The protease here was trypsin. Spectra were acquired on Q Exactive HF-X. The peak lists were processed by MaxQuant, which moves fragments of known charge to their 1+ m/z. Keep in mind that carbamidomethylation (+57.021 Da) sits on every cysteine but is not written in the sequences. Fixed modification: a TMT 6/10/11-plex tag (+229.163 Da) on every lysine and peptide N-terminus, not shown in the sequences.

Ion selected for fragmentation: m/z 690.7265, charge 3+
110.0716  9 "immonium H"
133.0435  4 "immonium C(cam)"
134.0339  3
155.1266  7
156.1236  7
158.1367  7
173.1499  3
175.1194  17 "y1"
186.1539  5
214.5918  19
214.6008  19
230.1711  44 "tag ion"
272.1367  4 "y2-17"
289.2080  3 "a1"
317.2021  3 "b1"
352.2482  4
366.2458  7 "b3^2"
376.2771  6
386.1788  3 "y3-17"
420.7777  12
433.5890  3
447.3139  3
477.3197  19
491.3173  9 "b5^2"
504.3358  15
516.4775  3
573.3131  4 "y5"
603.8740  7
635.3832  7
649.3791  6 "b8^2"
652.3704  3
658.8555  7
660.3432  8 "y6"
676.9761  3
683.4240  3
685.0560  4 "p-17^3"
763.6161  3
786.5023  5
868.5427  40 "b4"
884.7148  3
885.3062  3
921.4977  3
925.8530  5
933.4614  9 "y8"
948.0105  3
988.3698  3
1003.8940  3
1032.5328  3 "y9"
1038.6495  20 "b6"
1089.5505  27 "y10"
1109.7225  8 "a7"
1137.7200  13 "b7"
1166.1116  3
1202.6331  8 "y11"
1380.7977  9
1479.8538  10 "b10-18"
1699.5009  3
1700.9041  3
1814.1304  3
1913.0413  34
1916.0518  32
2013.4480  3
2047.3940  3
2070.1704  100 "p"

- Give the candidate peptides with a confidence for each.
  SGKHIGVCISVANNR (confidence 99%)

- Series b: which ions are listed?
  b1, b3, b4, b5, b6, b7 and b8.

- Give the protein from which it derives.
  Heterogeneous nuclear ribonucleoprotein Q (SYNCRIP, O60506), residues 230 to 244.